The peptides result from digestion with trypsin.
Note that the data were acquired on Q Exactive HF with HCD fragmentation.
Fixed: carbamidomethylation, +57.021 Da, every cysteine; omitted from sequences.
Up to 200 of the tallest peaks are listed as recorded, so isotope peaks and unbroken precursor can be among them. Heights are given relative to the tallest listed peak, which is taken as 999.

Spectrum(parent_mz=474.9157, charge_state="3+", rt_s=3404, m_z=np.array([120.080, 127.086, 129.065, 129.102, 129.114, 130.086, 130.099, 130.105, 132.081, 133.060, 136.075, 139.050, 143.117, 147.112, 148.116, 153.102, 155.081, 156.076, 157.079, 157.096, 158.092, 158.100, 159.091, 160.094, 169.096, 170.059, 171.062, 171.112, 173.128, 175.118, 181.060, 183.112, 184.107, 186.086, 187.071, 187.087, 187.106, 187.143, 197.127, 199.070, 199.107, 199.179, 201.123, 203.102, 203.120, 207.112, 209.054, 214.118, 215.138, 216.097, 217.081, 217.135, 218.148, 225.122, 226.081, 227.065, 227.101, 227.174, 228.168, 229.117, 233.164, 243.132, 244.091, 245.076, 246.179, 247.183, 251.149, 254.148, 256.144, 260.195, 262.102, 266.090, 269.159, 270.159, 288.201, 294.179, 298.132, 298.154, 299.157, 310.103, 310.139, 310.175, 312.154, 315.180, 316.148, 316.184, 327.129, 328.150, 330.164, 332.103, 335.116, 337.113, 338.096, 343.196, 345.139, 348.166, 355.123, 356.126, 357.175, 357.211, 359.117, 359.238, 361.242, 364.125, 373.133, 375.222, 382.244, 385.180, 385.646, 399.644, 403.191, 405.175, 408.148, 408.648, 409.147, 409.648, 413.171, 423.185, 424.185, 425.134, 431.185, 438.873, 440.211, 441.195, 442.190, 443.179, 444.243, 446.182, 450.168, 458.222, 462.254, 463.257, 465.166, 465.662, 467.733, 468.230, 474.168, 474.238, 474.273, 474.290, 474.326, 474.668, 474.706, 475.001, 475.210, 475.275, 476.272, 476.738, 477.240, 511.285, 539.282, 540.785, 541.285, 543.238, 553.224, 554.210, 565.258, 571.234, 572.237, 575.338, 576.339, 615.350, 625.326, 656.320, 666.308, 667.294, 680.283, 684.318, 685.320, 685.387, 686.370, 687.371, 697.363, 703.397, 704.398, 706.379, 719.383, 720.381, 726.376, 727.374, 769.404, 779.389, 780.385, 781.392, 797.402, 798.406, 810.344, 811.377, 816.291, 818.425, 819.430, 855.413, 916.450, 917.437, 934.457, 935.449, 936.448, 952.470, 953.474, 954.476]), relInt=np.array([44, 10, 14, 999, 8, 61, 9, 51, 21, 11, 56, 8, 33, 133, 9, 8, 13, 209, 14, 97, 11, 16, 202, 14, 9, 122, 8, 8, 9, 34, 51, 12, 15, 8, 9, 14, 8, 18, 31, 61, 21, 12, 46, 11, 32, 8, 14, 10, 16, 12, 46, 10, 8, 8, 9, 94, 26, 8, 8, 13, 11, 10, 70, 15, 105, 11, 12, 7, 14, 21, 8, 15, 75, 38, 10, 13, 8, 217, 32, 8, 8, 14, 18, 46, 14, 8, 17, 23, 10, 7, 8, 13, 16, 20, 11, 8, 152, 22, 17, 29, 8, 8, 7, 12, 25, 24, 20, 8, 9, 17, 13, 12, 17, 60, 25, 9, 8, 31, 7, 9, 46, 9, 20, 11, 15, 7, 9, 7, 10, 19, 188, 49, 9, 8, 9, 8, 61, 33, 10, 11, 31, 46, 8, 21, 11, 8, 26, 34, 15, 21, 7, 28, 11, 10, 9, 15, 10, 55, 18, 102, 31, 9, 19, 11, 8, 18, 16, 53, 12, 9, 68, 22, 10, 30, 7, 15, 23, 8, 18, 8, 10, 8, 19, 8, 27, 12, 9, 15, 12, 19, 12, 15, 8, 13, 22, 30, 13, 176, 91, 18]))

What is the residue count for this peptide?
Length: 12 residues.

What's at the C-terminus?
Histidine, symbol H.

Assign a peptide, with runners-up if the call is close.
1. GVWKPETNEILH 0.99

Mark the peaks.
| m/z | ion |
|---|---|
| 129.102 | a2 |
| 156.076 | y1 |
| 159.091 | immonium W |
| 952.470 | y8 |
| 157.096 | b2 |
| 953.474 | y8 isotope |
| 269.159 | y2 |
| 244.091 | int(NE) |
| 571.234 | int(PETNE) |
| 684.318 | int(PETNEI) |
| 315.180 | a3 |
| 476.738 | y8++ |
| 935.449 | y8-NH3 |
| 540.785 | y9++ |
| 227.101 | int(PE) |
| 328.150 | int(PET) |
| 934.457 | y8-H2O |
| 511.285 | y4 |
| 199.107 | int(PE-CO) |
| 382.244 | y3 |
| 458.222 | int(TNEI) |
| 625.326 | y5 |
| 954.476 | y8 2nd isotope |
| 572.237 | int(PETNE) isotope |
| 726.376 | y6 |
| 327.129 | int(ETN-H2O) |
| 357.175 | int(NEI) |
| 158.100 | b2 isotope |
| 215.138 | int(EI-CO) |
| 477.240 | y8++ isotope |
| 855.413 | y7 |
| 442.190 | int(PETN) |
| 160.094 | immonium W isotope |
| 157.079 | y1 isotope |
| 256.144 | y4++ |
| 936.448 | y8-NH3 isotope |
| 685.320 | int(PETNEI) isotope |
| 216.097 | int(TN) |
| 199.179 | int(IL-CO) |
| 251.149 | y2-H2O |
| 345.139 | int(ETN) |
| 541.285 | y9++ isotope |
| 243.132 | int(EI) |
| 697.363 | b6 |
| 226.081 | int(NE-H2O) |
| 467.733 | y8-H2O++ |
| 316.184 | a3 isotope |
| 727.374 | y6 isotope |
| 468.230 | y8-H2O++ isotope |
| 227.174 | int(IL) |
| 310.139 | int(PET-H2O) |
| 225.122 | int(EI-H2O) |

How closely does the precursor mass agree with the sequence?
We calculate m/z 474.9174, so the error is -3.5 ppm.

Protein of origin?
Trimeric intracellular cation channel type A (Tmem38a, Q3TMP8), residues 171 to 182.

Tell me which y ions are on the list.
y1, y2, y3, y4, y5, y6, y7, y8 and y9.